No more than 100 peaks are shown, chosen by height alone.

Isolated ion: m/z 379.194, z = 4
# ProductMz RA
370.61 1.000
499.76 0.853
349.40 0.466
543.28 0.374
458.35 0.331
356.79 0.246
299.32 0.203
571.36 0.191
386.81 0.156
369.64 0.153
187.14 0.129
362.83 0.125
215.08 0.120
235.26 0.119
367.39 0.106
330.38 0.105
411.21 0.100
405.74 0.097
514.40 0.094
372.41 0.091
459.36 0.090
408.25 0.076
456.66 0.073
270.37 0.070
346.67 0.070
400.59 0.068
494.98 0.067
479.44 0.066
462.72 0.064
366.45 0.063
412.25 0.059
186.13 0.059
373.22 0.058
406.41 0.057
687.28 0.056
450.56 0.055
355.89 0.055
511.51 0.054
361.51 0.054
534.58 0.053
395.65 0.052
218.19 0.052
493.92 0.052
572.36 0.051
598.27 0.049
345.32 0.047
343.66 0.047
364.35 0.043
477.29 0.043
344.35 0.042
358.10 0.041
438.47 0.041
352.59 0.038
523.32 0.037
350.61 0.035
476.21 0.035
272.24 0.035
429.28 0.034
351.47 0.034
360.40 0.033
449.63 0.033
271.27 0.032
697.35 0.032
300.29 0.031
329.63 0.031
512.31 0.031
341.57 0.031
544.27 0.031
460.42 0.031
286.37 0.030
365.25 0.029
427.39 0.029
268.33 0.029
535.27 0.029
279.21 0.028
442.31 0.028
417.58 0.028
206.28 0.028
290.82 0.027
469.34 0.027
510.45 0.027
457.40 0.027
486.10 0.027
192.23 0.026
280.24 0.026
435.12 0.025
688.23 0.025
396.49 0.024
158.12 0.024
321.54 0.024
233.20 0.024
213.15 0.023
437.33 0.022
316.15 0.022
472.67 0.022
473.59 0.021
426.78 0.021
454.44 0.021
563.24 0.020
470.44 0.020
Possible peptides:
* QYHQFIVENHAK (99%)
Modified residues: none
Molecular formula: C69H100N20O19
Monoisotopic mass: 1512.7474 Da
Bonds covered: 6 of 11
Neutral mass: 1512.747 Da
Order taken from the database: Q1-H3, Q4-F5, N9-H10, A11-K12
Explained peaks: y6++ at 349.40 | y9++ at 543.28 | b9-H2O++ at 571.36 | y9+++ at 362.83 | b3++ at 215.08 | y4++ at 235.26 | b3-H2O at 411.21 | y7++ at 405.74 | b8-H2O++ at 514.40 | y2 at 218.19 | y5 at 598.27 | b3 at 429.28 | y6 at 697.35 | y4 at 469.34

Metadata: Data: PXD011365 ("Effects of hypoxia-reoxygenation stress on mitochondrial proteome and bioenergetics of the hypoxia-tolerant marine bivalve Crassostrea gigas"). The biological source of the sample is Magallana gigas. Recorded for this sample: material: gill mitochondria; extract: phosphoprotein-enriched mitochondrial proteins. The digestion used trypsin. MS2 resolution: low (0.5 m/z tolerance).